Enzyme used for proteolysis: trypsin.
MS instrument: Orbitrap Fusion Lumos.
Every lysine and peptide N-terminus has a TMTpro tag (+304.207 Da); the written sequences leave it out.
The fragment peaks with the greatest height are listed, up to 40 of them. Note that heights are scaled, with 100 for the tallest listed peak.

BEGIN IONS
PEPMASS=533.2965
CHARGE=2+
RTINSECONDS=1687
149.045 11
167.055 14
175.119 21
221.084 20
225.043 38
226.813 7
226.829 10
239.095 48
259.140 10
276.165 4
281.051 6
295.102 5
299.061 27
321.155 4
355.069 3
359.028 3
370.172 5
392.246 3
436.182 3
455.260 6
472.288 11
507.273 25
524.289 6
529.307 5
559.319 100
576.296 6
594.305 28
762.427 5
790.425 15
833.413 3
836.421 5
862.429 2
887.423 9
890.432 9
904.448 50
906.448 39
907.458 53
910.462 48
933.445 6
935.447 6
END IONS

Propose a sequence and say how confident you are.
#1 SDSPVTR - 99%

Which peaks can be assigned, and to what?
y1 175.119
y2-NH3 259.140
y2 276.165
b1 392.246
y4-NH3 455.260
y4 472.288
b2 507.273
precursor-H2O^2 524.289
y5 559.319
b3-H2O 576.296
b3 594.305
a5 762.427
b5 790.425

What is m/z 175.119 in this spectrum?
The ion y1 accounts for m/z 175.119: the last residue (R), charge 1+.

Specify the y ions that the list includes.
y1, y2, y4 and y5.

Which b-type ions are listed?
b1, b2, b3 and b5.

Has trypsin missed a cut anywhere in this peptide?
None were missed.